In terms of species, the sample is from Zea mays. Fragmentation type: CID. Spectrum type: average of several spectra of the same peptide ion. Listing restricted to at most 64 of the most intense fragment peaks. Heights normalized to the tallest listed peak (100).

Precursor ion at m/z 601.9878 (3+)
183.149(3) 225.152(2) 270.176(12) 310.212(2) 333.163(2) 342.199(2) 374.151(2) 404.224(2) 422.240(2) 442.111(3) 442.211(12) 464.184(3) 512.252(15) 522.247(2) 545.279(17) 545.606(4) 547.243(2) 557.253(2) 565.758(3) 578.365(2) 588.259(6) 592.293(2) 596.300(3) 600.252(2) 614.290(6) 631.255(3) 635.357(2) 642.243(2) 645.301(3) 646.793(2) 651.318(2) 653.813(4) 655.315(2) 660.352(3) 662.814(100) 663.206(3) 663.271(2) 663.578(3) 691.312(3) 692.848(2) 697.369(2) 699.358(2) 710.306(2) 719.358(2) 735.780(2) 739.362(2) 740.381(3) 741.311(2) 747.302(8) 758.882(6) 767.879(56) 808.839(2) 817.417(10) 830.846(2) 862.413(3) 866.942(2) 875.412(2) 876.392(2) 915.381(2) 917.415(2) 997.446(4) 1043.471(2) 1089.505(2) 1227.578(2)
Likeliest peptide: AVVPLPPSPAKPADDDSK
Conf.: 0.99
Mods: none
Molecular formula: C80H130N20O27
Calculated mass: 1802.9414 Da
Matched intensity: 72%
Bonds covered: 11 of 17
Peak identities: y13(2+) = 662.814, y15(2+) = 767.879, y16(3+) = 545.279, y15(3+) = 512.252, b3 = 270.176, y16(2+) = 817.417, y7 = 747.302, y15-H2O(2+) = 758.882, y12(2+) = 614.290, y13-H2O(2+) = 653.813, y16(3+) 13C = 545.606, y11(2+) = 565.758, parent-NH3(3+) = 596.300, y4 = 464.184, y12 = 1227.578, y7(2+) = 374.151, y10 = 1043.471, y11-NH3(2+) = 557.253, y14(2+) = 719.358, y10(2+) = 522.247, y8 = 875.412, y17(2+) = 866.942, int(VPL) = 310.212